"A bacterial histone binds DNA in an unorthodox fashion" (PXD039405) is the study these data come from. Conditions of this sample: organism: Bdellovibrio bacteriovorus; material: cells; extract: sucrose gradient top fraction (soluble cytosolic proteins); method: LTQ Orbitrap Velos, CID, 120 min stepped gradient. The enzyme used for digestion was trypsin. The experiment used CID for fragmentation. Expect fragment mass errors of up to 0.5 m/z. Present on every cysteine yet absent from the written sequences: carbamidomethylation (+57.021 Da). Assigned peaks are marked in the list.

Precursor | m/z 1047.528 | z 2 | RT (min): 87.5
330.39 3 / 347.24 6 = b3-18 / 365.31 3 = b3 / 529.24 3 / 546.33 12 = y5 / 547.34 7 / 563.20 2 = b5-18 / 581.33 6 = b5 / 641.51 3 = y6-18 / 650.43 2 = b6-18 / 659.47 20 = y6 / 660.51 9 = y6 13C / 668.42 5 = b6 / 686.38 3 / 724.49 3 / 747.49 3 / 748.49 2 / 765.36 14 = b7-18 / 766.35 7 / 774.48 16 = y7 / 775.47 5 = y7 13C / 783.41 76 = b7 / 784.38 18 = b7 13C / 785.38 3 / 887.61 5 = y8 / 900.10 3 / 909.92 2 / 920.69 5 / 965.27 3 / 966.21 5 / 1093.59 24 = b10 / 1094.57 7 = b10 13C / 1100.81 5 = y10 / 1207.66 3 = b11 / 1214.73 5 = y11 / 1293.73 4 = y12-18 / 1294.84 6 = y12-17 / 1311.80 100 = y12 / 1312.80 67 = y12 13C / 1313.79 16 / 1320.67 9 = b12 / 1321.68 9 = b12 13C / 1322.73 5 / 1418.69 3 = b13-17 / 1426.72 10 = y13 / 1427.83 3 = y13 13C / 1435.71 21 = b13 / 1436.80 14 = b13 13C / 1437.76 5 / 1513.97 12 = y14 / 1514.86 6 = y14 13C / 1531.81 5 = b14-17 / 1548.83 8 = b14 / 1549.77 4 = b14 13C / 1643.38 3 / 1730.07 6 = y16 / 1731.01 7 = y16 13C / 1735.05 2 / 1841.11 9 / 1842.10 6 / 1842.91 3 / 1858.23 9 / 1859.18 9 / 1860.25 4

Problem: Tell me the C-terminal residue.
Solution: Lysine, written K.

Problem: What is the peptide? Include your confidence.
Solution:
1) HVQSESDPNVNIDIGQTIK, probability 99%

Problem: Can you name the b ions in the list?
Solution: b3, b5, b6, b7, b10, b11, b12, b13 and b14.